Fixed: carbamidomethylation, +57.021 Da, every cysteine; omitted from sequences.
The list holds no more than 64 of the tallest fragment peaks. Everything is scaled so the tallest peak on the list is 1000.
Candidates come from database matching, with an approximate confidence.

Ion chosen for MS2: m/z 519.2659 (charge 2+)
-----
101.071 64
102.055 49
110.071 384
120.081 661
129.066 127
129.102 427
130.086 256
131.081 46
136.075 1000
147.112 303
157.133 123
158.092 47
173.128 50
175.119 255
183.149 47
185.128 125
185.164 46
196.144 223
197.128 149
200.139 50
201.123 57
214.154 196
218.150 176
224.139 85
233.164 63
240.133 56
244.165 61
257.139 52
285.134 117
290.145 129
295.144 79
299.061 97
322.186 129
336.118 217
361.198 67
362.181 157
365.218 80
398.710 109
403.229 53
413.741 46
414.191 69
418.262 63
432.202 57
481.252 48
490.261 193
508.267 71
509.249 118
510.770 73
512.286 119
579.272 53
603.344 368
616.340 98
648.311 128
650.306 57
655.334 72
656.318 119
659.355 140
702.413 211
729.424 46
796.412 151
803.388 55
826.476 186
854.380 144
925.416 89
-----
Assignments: 136.075 -> Imm-Y | 158.092 -> y1-NH3 | 175.119 -> y1 | 290.145 -> y2 | 336.118 -> b3 | 403.229 -> y3 | 490.261 -> y4 | 603.344 -> y5 | 702.413 -> y6
Peptide: DGYVLSLN(+0.98)R, probability 0.99
Modifications: deamidation on N8; Molecular formula: C45H72N12O16; Calculated monoisotopic mass: 1036.5189 Da; Mass error: -1.6 ppm; Explained intensity: 27%; Cleavages seen: 6 of 8; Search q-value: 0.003; Measured neutral mass: 1036.517 Da

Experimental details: The protease here was trypsin. Instrument: Q Exactive HF-X.